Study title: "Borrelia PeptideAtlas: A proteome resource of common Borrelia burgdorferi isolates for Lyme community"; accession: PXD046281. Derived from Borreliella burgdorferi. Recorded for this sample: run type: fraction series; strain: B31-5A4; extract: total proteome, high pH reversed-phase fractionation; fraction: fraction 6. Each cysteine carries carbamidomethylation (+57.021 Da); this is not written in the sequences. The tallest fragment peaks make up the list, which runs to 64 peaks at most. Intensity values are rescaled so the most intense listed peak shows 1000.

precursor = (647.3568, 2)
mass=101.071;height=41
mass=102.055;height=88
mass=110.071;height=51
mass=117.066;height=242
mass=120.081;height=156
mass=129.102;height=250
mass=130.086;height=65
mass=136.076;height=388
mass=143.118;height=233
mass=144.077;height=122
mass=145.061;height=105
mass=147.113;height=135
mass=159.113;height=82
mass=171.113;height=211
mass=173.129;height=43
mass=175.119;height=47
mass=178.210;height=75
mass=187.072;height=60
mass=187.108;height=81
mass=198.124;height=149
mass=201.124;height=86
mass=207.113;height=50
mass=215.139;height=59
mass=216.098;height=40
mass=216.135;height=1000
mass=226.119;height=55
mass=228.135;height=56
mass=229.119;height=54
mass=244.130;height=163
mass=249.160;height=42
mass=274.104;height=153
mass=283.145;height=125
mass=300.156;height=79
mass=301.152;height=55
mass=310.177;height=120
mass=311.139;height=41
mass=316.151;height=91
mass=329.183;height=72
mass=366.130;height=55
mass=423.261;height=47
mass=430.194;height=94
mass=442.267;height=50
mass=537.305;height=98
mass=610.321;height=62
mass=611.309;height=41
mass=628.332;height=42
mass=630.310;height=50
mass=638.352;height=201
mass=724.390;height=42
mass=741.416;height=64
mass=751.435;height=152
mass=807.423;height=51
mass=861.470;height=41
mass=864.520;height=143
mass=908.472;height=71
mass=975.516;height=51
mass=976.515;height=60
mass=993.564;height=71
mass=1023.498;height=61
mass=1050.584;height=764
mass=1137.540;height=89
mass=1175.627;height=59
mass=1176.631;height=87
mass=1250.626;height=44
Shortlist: no peptide assigned
Neutral mass: 1292.699 Da